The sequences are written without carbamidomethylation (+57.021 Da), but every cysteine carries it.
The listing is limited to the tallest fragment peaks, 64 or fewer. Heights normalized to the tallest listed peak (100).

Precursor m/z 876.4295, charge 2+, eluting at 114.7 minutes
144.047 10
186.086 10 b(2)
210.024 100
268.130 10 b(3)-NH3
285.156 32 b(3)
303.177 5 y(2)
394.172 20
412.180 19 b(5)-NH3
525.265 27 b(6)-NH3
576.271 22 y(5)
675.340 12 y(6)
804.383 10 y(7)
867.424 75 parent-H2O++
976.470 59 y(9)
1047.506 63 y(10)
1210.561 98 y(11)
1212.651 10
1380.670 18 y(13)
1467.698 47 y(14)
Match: QGVSGLYATAEVSDAQR
Certainty: favoured, 75%
Close rivals: QGVSGLYATAEVSGEQR, outside chance, 15%
Another sequence also explains some of the peaks.

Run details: Organism of origin: Pseudomonas putida KT2440. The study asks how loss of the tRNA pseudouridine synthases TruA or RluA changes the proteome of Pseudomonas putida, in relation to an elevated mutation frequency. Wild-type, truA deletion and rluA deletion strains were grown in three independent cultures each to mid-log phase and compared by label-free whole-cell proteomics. Conditions of this sample: strain: PaW85 (KT2440 isogenic); material: whole cells; genotype: truA deletion; medium: M9 glucose + casamino acids; time: mid-log phase. Enzymatic digestion was performed using trypsin. The mass spectrometer used for acquisition was LTQ Orbitrap XL.